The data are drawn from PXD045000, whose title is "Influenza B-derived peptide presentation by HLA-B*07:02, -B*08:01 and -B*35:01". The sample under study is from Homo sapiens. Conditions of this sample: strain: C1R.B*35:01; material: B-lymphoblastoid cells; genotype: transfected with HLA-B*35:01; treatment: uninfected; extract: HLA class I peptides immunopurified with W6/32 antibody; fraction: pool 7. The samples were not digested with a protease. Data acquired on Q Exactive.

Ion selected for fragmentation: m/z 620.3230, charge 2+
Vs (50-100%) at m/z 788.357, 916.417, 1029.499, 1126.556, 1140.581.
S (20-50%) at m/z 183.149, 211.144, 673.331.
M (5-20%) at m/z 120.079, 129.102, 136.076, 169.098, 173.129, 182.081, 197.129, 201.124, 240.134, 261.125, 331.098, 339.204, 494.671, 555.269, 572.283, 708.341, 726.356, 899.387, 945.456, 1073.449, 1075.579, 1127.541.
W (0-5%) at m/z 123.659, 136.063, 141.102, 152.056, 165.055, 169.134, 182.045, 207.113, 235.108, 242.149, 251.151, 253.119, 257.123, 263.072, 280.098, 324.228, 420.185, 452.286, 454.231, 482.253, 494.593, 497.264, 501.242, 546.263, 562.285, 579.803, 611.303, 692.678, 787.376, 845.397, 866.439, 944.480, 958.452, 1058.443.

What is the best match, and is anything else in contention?
LPLQDTAYRY
Probability: 99%
Not ruled out: nothing close

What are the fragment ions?
* 182.081 = y1
* 501.242 = y3
* 572.283 = y4
* 673.331 = y5
* 788.357 = y6
* 916.417 = y7
* 1029.499 = y8
* 1126.556 = y9
* 211.144 = b2
* 324.228 = b3
* 452.286 = b4
* 899.387 = y7-NH3
* 555.269 = y9-NH3(2+)
* 183.149 = a2
* 207.113 = internal AY-CO
* 235.108 = internal AY
* 242.149 = internal LQ
* 339.204 = internal PLQ
* 454.231 = internal PLQD
* 136.076 = imm. Y

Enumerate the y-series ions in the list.
y1, y3, y4, y5, y6, y7, y8 and y9.